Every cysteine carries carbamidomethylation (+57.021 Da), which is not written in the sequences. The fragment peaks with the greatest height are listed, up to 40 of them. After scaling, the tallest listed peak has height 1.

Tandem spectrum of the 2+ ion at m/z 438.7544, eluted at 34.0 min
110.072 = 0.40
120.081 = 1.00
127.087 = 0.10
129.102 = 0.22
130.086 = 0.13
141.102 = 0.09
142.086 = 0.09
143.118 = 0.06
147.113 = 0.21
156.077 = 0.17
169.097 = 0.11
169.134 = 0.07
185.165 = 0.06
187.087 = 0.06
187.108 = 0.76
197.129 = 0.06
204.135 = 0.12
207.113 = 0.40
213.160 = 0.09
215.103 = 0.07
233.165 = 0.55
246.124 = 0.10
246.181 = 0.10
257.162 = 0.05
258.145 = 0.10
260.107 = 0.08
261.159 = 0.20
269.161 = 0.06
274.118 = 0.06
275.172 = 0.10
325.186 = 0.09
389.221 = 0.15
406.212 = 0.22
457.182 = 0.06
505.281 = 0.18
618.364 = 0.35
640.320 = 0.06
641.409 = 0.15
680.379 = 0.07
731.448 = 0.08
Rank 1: VPALFMAK [90%]
Modifications: none; Chemical formula: C42H69N9O9S; Mass error: +0.4 ppm; Share of listed intensity explained: 27%; Backbone bonds with an ion: 3 of 7; Observed mass: 875.494 Da; Order taken from the database: A3-A7
Peak assignments:
110.072 = 0.40 <?>
120.081 = 1.00 <F immonium>
127.087 = 0.10 <?>
129.102 = 0.22 <y1-18>
130.086 = 0.13 <y1-17>
141.102 = 0.09 <?>
142.086 = 0.09 <?>
143.118 = 0.06 <?>
147.113 = 0.21 <y1>
156.077 = 0.17 <?>
169.097 = 0.11 <?>
169.134 = 0.07 <a2>
185.165 = 0.06 <?>
187.087 = 0.06 <?>
187.108 = 0.76 <?>
197.129 = 0.06 <b2>
204.135 = 0.12 <?>
207.113 = 0.40 <?>
213.160 = 0.09 <?>
215.103 = 0.07 <?>
233.165 = 0.55 <?>
246.124 = 0.10 <?>
246.181 = 0.10 <?>
257.162 = 0.05 <?>
258.145 = 0.10 <?>
260.107 = 0.08 <?>
261.159 = 0.20 <?>
269.161 = 0.06 <?>
274.118 = 0.06 <?>
275.172 = 0.10 <?>
325.186 = 0.09 <?>
389.221 = 0.15 <y7^2>
406.212 = 0.22 <?>
457.182 = 0.06 <?>
505.281 = 0.18 <?>
618.364 = 0.35 <?>
640.320 = 0.06 <?>
641.409 = 0.15 <?>
680.379 = 0.07 <y6>
731.448 = 0.08 <?>

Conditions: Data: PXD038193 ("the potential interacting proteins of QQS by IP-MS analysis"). Sample from Arabidopsis thaliana. Conditions of this sample: material: anthers; time: flower stage 12-15; genotype: QQS overexpression (35S:QQS-Flag); extract: anti-FLAG immunoprecipitation. Protease for the digest: trypsin. Measured on LTQ (HCD).